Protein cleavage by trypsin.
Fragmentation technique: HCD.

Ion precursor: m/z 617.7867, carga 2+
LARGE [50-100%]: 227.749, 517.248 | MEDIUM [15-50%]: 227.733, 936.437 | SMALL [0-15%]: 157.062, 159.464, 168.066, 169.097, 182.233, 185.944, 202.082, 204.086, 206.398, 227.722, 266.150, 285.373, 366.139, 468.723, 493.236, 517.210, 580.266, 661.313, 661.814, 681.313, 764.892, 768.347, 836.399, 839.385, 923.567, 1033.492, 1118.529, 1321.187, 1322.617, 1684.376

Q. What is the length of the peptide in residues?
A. The peptide has 13 residues.

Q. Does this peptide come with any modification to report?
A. Nope.

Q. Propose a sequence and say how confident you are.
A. SNPPASTSSGSSR
Confidence in the match: near certain

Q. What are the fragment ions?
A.
517.248	y11^2
936.437	y10
768.347	y8
202.082	b2
468.723	y10^2
1033.492	y11
839.385	y9
580.266	y6
169.097	int PA
266.150	int PPA
681.313	y7
493.236	y5